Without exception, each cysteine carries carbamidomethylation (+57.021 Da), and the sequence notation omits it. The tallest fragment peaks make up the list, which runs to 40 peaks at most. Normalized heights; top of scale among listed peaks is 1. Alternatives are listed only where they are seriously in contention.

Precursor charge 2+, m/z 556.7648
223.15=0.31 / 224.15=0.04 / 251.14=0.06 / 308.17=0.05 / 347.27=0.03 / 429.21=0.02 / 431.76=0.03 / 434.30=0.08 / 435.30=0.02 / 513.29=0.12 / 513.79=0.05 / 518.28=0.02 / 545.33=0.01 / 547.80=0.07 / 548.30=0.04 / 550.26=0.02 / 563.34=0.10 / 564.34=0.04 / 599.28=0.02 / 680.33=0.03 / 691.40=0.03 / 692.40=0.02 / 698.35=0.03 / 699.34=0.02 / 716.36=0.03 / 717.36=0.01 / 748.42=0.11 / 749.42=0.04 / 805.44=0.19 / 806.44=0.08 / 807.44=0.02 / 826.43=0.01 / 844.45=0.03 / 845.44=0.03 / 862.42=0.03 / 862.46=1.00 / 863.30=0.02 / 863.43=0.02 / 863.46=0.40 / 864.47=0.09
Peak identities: {"y3": 347.27, "y4": 434.30, "y5": 563.34, "y6": 691.40, "y7": 748.42, "y8": 805.44, "y9": 862.46, "y9²⁺": 431.76, "y10²⁺": 513.29, "b2": 251.14, "b3": 308.17, "b6": 550.26, "y5-H2O": 545.33, "y9-H2O": 844.45, "a2": 223.15, "parent-H2O²⁺": 547.80, "y4 iso1": 435.30, "y5 iso1": 564.34, "y8 iso1": 806.44, "y9 iso1": 863.30}
Best hit: SYGGGQESTVK - secure, 99%
Mods: none; Molecular formula: C46H73N13O19; Precursor error: +0.4 ppm; Intensity explained: 71%; Bonds covered: 8 of 10; Protein: Flavoprotein-like protein YCP4 (YCP4, P25349); Observed mass: 1111.515 Da; Order taken from the database: T9-K11

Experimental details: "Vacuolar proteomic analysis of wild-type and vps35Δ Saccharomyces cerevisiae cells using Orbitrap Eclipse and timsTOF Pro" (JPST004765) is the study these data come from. Organism: Saccharomyces cerevisiae. Enzymatic digestion was performed using trypsin. Low-resolution MS/MS; allow 0.5 m/z on fragment masses.